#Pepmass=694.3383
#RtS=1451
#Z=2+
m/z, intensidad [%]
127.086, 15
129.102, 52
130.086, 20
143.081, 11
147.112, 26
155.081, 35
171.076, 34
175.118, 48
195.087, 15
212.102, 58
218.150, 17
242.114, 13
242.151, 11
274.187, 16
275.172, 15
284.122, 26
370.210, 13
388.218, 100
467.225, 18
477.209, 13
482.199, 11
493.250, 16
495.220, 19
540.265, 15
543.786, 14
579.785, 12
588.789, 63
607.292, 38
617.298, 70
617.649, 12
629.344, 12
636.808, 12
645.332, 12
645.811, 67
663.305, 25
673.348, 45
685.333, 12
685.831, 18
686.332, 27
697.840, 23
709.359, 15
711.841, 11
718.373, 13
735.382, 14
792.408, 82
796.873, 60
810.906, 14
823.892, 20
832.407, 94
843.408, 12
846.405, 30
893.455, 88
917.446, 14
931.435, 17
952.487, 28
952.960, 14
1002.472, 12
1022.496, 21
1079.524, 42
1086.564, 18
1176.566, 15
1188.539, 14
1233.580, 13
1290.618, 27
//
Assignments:
ion	m/z
y1 +R	175.118
y5	493.250
y6 +N	607.292
y7 +K	735.382
y8 +G	792.408
y9 +T	893.455
y10 +E	1022.496
y11 +G	1079.524
y11²⁺	540.265
y12 +P	1176.566
y12²⁺	588.789
y13²⁺ +G	617.298
y14 +G	1290.618
y14²⁺	645.811
b2 +PG	155.081
b3 +G	212.102
b6 +PGE	495.220
y12-H2O²⁺	579.785
y14-H2O²⁺	636.808
b6-H2O	477.209
a2	127.086
a6	467.225
precursor-H2O²⁺	685.333
PGE internal	284.122
precursor-H2O²⁺ 13C	685.831
precursor-H2O²⁺ 13C2	686.332
Plausible peptides:
1. PGGPGETGKNGGFGR: near certain
Mods: none | Precursor mass error: -1.4 ppm | Intensity explained: 49% | Bond coverage: 11 of 14 | Protein match: Collagen alpha-3(VI) chain (COL6A3, P12111) | Taxon: Homo sapiens | Order taken from the database: G11-G14

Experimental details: Source organism: Homo sapiens. Recorded for this sample: clinical group: histologically normal; time: fetal; material: testis; extract: basic reversed-phase peptide fractionation; method: basic reversed-phase fractionation, LTQ Orbitrap Elite; fraction: 10. Fragmentation: HCD.